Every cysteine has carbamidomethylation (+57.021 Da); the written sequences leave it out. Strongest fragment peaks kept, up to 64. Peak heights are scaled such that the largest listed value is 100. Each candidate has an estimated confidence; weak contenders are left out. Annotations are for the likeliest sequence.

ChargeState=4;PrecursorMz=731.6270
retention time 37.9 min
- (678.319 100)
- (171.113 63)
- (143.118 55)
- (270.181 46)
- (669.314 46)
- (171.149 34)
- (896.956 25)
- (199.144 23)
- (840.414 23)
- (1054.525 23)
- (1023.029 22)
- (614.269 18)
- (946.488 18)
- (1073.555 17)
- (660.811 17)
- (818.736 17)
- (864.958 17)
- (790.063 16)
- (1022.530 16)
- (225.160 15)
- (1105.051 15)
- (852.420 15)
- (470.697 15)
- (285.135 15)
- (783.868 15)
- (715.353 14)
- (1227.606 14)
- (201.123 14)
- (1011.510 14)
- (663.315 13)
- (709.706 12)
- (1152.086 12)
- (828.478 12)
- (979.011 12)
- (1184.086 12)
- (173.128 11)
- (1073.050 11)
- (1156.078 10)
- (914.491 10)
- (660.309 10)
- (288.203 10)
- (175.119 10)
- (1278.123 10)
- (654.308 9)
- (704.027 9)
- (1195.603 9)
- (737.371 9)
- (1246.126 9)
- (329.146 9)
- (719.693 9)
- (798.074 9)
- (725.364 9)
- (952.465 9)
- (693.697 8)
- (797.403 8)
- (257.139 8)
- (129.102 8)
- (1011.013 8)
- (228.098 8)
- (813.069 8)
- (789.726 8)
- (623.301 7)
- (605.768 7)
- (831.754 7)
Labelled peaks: b(2) = 171.113, a(2) = 143.118, b(3) = 270.181, y(14)^2 = 896.956, y(13)^2 = 840.414, y(17)^2 = 1054.525, y(17)-64^2 isotope = 1023.029, y(15)^2 = 946.488, y(18)-64^2 isotope = 1073.555, y(21)^3 = 818.736, y(14)-64^2 = 864.958, y(20)^3 isotope = 790.063, y(17)-64^2 = 1022.530, y(18)^2 = 1105.051, y(22)^3 = 852.420, y(12)^2 = 783.868, y(21)^2 = 1227.606, y(16)^2 isotope = 1011.510, y(20)-64^2 = 1152.086, y(16)-64^2 = 979.011, y(20)^2 = 1184.086, y(18)-64^2 = 1073.050, y(15)-64^2 = 914.491, y(1) = 175.119, y(22)^2 = 1278.123, y(21)-64^2 = 1195.603, y(22)-64^2 = 1246.126, y(16)^2 = 1011.013, y(20)^3 = 789.726
Call: AVVVTSGTTSEVLLNKLNEEQKM(+15.99)NM(+15.99)R 0.99
Elemental formula: C121H211N35O44S2; Matched intensity: 50%; Bonds covered: 13 of 25; Residues the ladder does not order: A1-V2, G7-T8, N15-M25

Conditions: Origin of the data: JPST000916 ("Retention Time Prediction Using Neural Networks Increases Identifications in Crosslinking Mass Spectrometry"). Origin (species): Escherichia coli. Recorded for this sample: material: Fanconi anaemia monoubiquitin ligase complex; extract: SCX fractionation; fraction: SCX 17. Peptides were generated by digestion with trypsin. The instrument in this experiment was Q Exactive.